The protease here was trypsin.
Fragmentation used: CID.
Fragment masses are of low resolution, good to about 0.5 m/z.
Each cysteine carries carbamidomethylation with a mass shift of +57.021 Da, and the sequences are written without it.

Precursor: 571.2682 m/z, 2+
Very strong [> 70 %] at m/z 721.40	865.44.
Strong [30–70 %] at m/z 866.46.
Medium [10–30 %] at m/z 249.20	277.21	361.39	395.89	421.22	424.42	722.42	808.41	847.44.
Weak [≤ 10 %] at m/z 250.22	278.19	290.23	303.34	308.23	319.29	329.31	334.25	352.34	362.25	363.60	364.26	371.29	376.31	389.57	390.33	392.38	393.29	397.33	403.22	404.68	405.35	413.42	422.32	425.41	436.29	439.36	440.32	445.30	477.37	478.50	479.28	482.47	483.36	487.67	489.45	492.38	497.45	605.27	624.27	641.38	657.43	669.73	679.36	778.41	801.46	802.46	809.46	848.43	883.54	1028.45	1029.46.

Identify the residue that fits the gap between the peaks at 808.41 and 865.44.
Spacing 57.03 -> glycine (G), residue mass 57.02.

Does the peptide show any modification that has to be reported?
Yes, modified as follows: oxidation on M6.

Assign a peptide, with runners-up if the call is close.
#1 IYGSPM(ox)SSAGR, probability 0.99

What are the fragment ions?
y(3): 303.34
y(4): 390.33
y(5): 477.37
y(6): 624.27
y(7): 721.40
y(7)²⁺: 361.39
y(8): 808.41
y(9): 865.44
y(10): 1028.45
b(2): 277.21
b(3): 334.25
b(4): 421.22
y(8)-H2O²⁺: 395.89
y(9)-H2O: 847.44
y(9)-H2O²⁺: 424.42
b(4)-H2O: 403.22
a(2): 249.20
a(4): 393.29
b(4) iso1: 422.32
y(7) iso1: 722.42
y(8) iso1: 809.46
y(9) iso1: 866.46
y(10) iso1: 1029.46

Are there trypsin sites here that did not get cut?
No missed cleavages.

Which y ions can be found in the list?
y3, y4, y5, y6, y7, y8, y9 and y10.